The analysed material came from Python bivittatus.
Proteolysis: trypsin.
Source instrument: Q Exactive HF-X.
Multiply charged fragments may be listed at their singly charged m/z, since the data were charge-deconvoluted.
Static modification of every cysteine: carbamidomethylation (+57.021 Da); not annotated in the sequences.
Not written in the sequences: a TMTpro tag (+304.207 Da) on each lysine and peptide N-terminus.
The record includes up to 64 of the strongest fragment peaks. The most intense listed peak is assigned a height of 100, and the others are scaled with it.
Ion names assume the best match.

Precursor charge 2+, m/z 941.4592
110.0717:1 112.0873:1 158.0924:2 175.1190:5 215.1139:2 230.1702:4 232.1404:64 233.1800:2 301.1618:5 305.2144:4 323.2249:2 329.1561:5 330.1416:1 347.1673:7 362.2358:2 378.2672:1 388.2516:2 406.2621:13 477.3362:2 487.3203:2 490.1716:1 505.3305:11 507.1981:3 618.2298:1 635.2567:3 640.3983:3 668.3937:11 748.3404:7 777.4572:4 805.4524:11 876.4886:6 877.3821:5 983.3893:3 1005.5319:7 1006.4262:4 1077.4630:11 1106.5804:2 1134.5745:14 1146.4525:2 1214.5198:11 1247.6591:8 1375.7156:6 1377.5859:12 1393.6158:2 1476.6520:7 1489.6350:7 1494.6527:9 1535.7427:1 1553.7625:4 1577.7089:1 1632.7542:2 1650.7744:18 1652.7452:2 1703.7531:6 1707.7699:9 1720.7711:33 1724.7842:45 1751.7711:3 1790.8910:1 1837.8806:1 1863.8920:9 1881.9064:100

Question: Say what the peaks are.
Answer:
mz,ion
1881.9064,precursor
232.1404,y2
1650.7744,b11
1134.5745,b7
406.2621,b1
1377.5859,y11
668.3937,b3
505.3305,b2
1214.5198,y10
805.4524,b4
1077.4630,y9
1247.6591,b8
1476.6520,y12
1005.5319,b6
347.1673,y3
748.3404,y6
876.4886,b5
1375.7156,b9
877.3821,y7
175.1190,y1
329.1561,y3-H2O
1006.4262,y8
777.4572,a4
305.2144,whole tag
640.3983,a3
635.2567,y5
507.1981,y4
477.3362,a2
215.1139,y2-NH3
158.0924,y1-NH3
487.3203,b2-H2O
1632.7542,b11-H2O
1106.5804,a7
618.2298,y5-NH3
330.1416,y3-NH3
490.1716,y4-NH3
112.0873,imm R-NH3
378.2672,a1
1535.7427,b10
110.0717,imm H

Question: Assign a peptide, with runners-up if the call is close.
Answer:
1. TVYHAEEIQCN[Deamidated]GR | confident, 99%

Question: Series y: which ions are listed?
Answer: y1, y2, y3, y4, y5, y6, y7, y8, y9, y10, y11 and y12.

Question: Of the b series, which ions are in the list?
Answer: b1, b2, b3, b4, b5, b6, b7, b8, b9, b10 and b11.

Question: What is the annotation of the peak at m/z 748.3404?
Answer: Ion: y6. m/z: 748.3404. Corresponds to the last 6 residues (IQCNGR), charge 1+.

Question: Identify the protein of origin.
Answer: Cysteine and glycine-rich protein 3 (CSRP3, A0A9F2W7M5), residues 16 to 28.